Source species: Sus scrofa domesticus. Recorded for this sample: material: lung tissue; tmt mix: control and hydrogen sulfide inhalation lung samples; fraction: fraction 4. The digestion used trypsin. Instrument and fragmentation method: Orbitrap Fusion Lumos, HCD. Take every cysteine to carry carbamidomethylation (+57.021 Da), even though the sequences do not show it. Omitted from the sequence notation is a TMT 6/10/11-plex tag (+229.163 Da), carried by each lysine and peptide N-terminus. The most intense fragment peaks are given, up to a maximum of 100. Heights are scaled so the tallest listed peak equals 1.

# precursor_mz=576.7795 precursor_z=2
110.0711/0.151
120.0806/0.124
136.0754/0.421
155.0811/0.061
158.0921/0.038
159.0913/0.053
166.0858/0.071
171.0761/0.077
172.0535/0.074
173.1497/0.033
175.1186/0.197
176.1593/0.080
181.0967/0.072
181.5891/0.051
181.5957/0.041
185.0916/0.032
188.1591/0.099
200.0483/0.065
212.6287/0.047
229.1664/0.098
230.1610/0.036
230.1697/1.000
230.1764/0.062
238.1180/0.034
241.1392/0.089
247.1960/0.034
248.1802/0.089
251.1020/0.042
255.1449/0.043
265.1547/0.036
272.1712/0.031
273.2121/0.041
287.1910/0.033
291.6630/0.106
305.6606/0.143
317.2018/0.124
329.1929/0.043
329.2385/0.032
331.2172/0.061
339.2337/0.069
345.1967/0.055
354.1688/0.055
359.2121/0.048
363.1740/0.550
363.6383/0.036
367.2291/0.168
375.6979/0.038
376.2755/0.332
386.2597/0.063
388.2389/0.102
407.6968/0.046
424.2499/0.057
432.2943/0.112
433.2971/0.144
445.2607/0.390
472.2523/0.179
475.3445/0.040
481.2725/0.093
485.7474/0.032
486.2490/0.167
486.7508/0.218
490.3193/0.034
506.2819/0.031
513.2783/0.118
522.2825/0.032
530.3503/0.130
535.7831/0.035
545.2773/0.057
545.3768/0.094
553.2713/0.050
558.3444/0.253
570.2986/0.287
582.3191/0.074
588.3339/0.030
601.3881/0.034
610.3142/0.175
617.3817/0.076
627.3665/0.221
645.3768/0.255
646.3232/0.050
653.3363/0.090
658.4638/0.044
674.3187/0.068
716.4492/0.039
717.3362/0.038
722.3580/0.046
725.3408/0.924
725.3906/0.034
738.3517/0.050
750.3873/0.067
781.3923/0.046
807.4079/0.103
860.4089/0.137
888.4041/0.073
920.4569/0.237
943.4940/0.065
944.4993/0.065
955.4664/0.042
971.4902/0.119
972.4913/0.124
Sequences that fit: {"HGGEDYVF": "99%"}
PTMs: only the fixed ones
Chemical formula: C50[13C]4H74N11[15N]O16
Error: -0.5 ppm
Cleavages seen: 7 of 7
Precursor neutral mass: 1151.544 Da
Cleavage: one end was not made by the enzyme
Peak identities:
* 230.1697 = whole tag
* 725.3408 = b5+
* 363.1740 = b5++
* 136.0754 = imm. Y
* 610.3142 = b4+
* 367.2291 = b1+
* 110.0711 = imm. H
* 305.6606 = b4++
* 860.4089 = a6+
* 120.0806 = imm. F
* 481.2725 = b3+
* 582.3191 = a4+
* 888.4041 = b6+
* 166.0858 = y1+
* 339.2337 = a1+
* 424.2499 = b2+
* 354.1688 = b5-H2O++
* 265.1547 = y2+